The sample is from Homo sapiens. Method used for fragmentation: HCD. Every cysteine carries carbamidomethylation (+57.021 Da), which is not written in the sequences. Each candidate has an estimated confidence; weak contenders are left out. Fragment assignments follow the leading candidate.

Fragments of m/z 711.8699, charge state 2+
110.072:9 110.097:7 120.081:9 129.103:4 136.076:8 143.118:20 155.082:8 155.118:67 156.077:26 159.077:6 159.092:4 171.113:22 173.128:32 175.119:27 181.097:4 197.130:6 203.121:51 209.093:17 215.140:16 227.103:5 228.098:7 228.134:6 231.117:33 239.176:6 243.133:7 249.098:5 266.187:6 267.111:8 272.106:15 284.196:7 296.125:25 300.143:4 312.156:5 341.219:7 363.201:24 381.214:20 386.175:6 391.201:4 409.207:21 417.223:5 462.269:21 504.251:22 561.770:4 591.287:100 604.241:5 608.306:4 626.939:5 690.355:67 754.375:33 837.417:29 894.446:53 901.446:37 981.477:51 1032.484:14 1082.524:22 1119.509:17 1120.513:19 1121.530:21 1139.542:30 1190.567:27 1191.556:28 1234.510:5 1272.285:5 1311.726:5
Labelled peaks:
| m/z | ion |
|---|---|
| 175.119 | y1 +R |
| 417.223 | y3 +NQ |
| 504.251 | y4 +S |
| 591.287 | y5 +S |
| 690.355 | y6 +V |
| 837.417 | y7 +F |
| 894.446 | y8 +G |
| 981.477 | y9 +S |
| 1082.524 | y10 +T |
| 1139.542 | y11 +G |
| 171.113 | b2 +GL |
| 284.196 | b3 +L |
| 341.219 | b4 +G |
| 1121.530 | y11-H2O |
| 561.770 | y11-NH3(2+) |
| 266.187 | b3-H2O |
| 143.118 | a2 |
| 159.077 | int. GT |
| 391.201 | int. SGFV |
| 120.081 | imm F |
Likeliest peptide: GLLGTSGFVSSNQR, probability 99%
Modifications: none
Monoisotopic mass: 1421.7263 Da
Precursor error: -0.7 ppm
Intensity explained: 43%
Bonds covered: 11 of 13
Protein match: Protein Smaug homolog 1 (SAMD4A, Q9UPU9)